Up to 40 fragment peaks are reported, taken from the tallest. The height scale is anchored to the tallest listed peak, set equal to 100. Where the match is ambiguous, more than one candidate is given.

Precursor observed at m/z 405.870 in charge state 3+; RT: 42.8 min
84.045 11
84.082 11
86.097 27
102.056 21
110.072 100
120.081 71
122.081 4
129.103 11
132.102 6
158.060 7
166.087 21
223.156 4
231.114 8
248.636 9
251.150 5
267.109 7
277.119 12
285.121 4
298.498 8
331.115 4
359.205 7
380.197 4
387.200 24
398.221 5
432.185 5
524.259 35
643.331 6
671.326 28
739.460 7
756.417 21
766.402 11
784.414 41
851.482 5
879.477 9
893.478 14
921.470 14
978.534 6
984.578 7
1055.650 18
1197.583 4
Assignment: RTEHFIHEF, confident, 99%
Elemental formula: C56H78N16O15
Calculated monoisotopic mass: 1214.5833 Da
Share of listed intensity explained: 79%
Backbone bonds with an ion: 6 of 8
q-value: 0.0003
Taxon: Homo sapiens
Peak labels:
84.045 11 Imm-E-H2O
84.082 11 ?
86.097 27 Imm-L/I
102.056 21 Imm-E
110.072 100 Imm-H
120.081 71 Imm-F
122.081 4 ?
129.103 11 ?
132.102 6 ?
158.060 7 ?
166.087 21 y1
223.156 4 int IH-CO
231.114 8 ?
248.636 9 ?
251.150 5 int IH
267.109 7 int EH
277.119 12 y2-H2O
285.121 4 ?
298.498 8 ?
331.115 4 ?
359.205 7 a3
380.197 4 ?
387.200 24 b3
398.221 5 int HFI
432.185 5 y3
524.259 35 b4
643.331 6 a5
671.326 28 b5
739.460 7 ?
756.417 21 a6
766.402 11 b6-H2O
784.414 41 b6
851.482 5 ?
879.477 9 ?
893.478 14 a7
921.470 14 b7
978.534 6 ?
984.578 7 ?
1055.650 18 ?
1197.583 4 ?

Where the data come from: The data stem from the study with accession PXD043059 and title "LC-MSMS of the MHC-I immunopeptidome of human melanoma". Organism(s): Homo sapiens. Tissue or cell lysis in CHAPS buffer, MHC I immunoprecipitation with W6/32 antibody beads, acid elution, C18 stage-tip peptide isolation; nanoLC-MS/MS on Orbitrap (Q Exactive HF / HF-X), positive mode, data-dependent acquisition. Conditions of this sample: extract: MHC class I immunoprecipitated peptides. No protease digestion was performed before the peptides were measured.